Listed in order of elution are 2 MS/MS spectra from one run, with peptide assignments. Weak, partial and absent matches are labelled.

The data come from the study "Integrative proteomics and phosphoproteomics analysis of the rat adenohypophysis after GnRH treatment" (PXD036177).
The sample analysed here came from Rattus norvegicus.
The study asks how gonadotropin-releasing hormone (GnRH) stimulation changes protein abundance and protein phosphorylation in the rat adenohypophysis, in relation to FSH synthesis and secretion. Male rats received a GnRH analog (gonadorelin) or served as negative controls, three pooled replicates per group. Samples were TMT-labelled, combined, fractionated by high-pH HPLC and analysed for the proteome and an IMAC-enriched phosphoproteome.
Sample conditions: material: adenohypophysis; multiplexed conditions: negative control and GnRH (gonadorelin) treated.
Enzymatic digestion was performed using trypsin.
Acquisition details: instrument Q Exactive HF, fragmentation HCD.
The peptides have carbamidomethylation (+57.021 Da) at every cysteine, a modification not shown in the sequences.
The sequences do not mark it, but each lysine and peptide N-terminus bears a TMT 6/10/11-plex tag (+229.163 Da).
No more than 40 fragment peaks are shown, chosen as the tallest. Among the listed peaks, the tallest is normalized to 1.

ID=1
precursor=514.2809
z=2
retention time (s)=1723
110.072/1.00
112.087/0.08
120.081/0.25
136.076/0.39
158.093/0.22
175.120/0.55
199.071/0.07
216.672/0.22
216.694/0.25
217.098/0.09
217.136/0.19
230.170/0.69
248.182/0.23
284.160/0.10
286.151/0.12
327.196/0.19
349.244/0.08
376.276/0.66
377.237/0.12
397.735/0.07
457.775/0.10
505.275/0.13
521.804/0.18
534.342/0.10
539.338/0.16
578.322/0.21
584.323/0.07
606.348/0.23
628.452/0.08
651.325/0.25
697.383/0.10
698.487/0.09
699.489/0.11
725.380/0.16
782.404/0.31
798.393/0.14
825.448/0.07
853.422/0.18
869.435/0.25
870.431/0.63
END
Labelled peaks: y1 +R = 175.120, y7 = 651.325, b1 +F = 377.237, b4 +SGG = 578.322, b5 +F = 725.380, b6 +G = 782.404, y1-17 = 158.093, y3-17 = 286.151, a1 = 349.244, parent-18^2 = 505.275, imm(R-17) = 112.087, imm(F) = 120.081, whole tag = 230.170
Rank 1: FSGGFGAR
Estimated probability: 0.75
Could also be: other (prob. 0.25)

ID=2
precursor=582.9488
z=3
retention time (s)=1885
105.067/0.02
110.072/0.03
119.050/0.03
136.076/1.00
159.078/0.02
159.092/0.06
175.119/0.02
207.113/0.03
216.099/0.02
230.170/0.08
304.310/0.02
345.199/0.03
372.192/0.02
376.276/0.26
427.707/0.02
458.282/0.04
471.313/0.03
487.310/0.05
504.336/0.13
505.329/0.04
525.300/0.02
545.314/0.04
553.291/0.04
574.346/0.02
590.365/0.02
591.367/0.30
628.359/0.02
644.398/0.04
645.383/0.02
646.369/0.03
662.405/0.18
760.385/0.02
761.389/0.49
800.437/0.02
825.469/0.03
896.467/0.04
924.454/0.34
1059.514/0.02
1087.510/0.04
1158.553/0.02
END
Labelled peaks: y1 +R = 175.119, y5 = 646.369, b3 +EGH = 553.291, b5^2 +WD = 427.707, a3 = 525.300, imm(H) = 110.072, imm(W) = 159.092, whole tag = 230.170
Rank 1: EGHWDCSVCLVR
Estimated probability: 0.50
Could also be: other (prob. 0.50)